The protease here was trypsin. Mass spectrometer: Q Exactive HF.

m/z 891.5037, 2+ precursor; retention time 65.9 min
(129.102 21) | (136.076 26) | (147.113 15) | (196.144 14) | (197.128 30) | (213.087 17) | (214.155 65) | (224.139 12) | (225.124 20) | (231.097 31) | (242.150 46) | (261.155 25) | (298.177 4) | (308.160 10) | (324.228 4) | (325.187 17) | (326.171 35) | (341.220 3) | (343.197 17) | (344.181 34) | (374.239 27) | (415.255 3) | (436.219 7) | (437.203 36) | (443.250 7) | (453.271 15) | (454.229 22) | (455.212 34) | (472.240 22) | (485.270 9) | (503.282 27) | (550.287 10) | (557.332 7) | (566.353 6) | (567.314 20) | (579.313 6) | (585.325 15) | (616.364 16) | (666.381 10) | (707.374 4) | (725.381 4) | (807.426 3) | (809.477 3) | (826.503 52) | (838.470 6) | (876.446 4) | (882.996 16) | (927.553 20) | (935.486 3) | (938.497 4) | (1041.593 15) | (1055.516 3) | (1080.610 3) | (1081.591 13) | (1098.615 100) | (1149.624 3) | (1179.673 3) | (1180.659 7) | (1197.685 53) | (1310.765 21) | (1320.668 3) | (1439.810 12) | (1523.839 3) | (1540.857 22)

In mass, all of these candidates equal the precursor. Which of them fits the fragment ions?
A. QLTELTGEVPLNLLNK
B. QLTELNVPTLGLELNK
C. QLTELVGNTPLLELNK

C
Series b and y, matched ions: 11 for A, 13 for B and 17 for C.

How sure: very strong, 99%
Labelled peaks: {"y1": 147.113, "y2": 261.155, "y3": 374.239, "y4": 503.282, "y5": 616.364, "y7": 826.503, "y8": 927.553, "y9": 1041.593, "y10": 1098.615, "y11": 1197.685, "y12": 1310.765, "y13": 1439.810, "y14": 1540.857, "b2": 242.150, "b3": 343.197, "b4": 472.240, "b5": 585.325, "y1-H2O": 129.102, "y4-H2O": 485.270, "y7-NH3": 809.477, "y10-H2O": 1080.610, "y10-NH3": 1081.591, "y11-H2O": 1179.673, "y11-NH3": 1180.659, "y14-NH3": 1523.839, "b2-H2O": 224.139, "b2-NH3": 225.124, "b3-H2O": 325.187, "b3-NH3": 326.171, "b4-H2O": 454.229, "b4-NH3": 455.212, "b5-H2O": 567.314, "b6-H2O": 666.381, "b9-H2O": 938.497, "b11-NH3": 1149.624, "a2": 214.155, "a5": 557.332, "p-NH3^2+": 882.996, "int. TE-H2O": 213.087, "int. TE": 231.097, "int. PLL": 324.228, "int. LTE": 344.181, "int. TELV": 443.250, "int. PLLE": 453.271, "int. PLLEL": 566.353}